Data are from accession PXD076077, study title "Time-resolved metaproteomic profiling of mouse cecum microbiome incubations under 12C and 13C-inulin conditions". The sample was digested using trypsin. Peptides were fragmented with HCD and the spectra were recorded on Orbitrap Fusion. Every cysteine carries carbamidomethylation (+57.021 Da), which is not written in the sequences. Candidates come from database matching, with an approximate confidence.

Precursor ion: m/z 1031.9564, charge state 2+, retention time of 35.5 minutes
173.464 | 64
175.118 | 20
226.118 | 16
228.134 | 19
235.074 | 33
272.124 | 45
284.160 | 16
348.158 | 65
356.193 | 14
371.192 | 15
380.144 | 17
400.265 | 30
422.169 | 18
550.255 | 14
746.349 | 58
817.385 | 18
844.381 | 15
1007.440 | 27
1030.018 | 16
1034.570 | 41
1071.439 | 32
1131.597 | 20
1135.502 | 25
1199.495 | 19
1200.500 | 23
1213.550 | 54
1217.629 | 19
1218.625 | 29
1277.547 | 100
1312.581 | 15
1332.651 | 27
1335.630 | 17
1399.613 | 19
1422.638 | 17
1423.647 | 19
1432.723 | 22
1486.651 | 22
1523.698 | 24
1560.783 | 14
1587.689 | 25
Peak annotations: y(1)+ = 175.118, y(8)+ = 1071.439, y(9)+ = 1199.495, y(10)+ = 1312.581, y(11)+ = 1399.613, y(12)+ = 1486.651, y(13)+ = 1587.689, b(2)+ = 235.074, b(3)+ = 348.158, y(7)-CH4SO+ = 844.381, y(8)-CH4SO+ = 1007.440, y(9)-CH4SO+ = 1135.502, y(12)-CH4SO+ = 1422.638, y(13)-CH4SO+ = 1523.698, b(3)-CH4SO+ = 284.160, y(9)+ isotope = 1200.500, y(12)-CH4SO+ isotope = 1423.647
Proposed peptide: M[+15.9949]SIQTSSIQYENDDLM[+15.9949]R
How sure: 0.99
Alternatives: n/a
Modified residues: oxidation on M1 and oxidation on M16 | Monoisotopic mass: 2061.8983 Da | Share of listed intensity explained: 38% | Bonds covered: 9 of 16 | Residues the ladder does not order: M1-S2, Y10-M16